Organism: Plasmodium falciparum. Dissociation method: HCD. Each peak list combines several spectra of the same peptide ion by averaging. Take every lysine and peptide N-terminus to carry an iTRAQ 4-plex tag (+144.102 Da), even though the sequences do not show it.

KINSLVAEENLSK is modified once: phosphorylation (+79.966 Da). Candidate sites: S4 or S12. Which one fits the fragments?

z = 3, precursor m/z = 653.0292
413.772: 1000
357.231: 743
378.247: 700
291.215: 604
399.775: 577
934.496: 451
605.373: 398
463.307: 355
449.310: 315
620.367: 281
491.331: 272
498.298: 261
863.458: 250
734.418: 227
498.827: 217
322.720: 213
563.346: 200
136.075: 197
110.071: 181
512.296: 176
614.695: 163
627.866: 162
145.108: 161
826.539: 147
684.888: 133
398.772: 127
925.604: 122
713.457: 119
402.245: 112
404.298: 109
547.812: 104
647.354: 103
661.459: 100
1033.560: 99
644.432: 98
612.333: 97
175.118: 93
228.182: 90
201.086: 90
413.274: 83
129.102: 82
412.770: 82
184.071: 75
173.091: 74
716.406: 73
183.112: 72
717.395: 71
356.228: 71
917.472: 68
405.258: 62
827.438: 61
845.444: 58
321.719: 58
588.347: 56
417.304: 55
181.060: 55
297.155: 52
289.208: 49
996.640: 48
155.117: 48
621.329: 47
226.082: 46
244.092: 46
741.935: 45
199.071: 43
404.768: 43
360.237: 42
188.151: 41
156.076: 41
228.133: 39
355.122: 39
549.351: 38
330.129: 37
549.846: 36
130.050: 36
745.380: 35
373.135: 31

The site of modification is S4; the peptide is KINS[Phospho]LVAEENLSK. S4 fits y2 at 378.247, y4 at 605.373 and y7 at 934.496; the alternative, S12, fails to.

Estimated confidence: 0.99
Fragment matches: 291.215 y1, 378.247 y2, 491.331 y3, 605.373 y4, 734.418 y5, 863.458 y6, 934.496 y7, 1033.560 y8, 417.304 b1, 644.432 b3, 322.720 b3++, 512.296 b6++, 547.812 b7++, 612.333 b8++, 360.237 y2-H2O, 588.347 y4-NH3, 716.406 y5-H2O, 717.395 y5-NH3, 845.444 y6-H2O, 917.472 y7-NH3, 713.457 b4-H3PO4, 357.231 b4-H3PO4++, 826.539 b5-H3PO4, 413.772 b5-H3PO4++, 925.604 b6-H3PO4, 463.307 b6-H3PO4++, 996.640 b7-H3PO4, 498.827 b7-H3PO4++, 563.346 b8-H3PO4++, 627.866 b9-H3PO4++, 684.888 b10-H3PO4++, 620.367 precursor-H3PO4+++, 647.354 precursor-NH3+++, 173.091 int AE-CO, 201.086 int AE, 226.082 int EN-H2O, 228.133 int IN, 244.092 int EN, 330.129 int AEE, 355.122 int EEN-H2O, 373.135 int EEN, 145.108 whole tag